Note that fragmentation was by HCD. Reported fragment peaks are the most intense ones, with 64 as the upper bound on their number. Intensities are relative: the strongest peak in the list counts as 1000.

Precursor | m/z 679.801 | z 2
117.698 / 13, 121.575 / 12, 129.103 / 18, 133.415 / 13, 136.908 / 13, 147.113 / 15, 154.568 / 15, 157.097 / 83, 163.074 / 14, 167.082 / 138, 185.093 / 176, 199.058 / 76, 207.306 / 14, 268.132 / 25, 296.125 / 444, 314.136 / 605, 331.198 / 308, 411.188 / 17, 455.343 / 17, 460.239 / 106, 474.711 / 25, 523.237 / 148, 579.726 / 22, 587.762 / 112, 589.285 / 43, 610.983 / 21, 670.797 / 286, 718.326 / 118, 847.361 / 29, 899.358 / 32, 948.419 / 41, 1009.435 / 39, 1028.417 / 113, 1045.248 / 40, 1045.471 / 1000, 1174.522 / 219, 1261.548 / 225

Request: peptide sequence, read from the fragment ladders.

The 2+ precursor ion, m/z 679.801, has neutral mass 1357.587 Da.

y-ion series, C-terminus onward, starting at 19.018 (water plus a proton):
y1 147.113: +128.095 = K
y3 331.198: +184.085 = a gap (could be P + S, in either order)
y4 460.239: +129.041 = E
y5 589.285: +129.046 = E
y6 718.326: +129.041 = E
y7 847.361: +129.035 = E
y8 948.419: +101.058 = T
y9 1045.471: +97.052 = P
y10 1174.522: +129.051 = E
y11 1261.548: +87.026 = S
Last y -> MH+ (whole peptide): 97.05 = P

The b ladder begins at 1.007 (a proton) and is read from the N-terminus:
b2 185.093: +184.086 = a gap (could be P + S, in either order)
b3 314.136: +129.043 = E
b4 411.188: +97.052 = P
b ion 899.358: +488.170 = a gap, left open
b ion 1028.417: +129.059 = E
Subtract the last b ion from the whole peptide (MH+, less water): 312.17 = a gap, left open

Sequence with mass gaps: PSEPTEEEE<gap 184.085>K.

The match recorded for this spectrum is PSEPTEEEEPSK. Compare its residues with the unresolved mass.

- PS: calculated 184.085, observed 184.085
Calculated mass 1357.589 Da; observed 1357.587 Da.

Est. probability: 0.99
Ion assignments:
129.103  y1-H2O
147.113  y1
157.097  a2
167.082  b2-H2O
185.093  b2
296.125  b3-H2O
314.136  b3
331.198  y3
411.188  b4
460.239  y4
474.711  y8(2+)
523.237  y9(2+)
587.762  y10(2+)
589.285  y5
670.797  precursor-H2O(2+)
718.326  y6
847.361  y7
899.358  b8
948.419  y8
1028.417  b9
1045.471  y9
1174.522  y10
1261.548  y11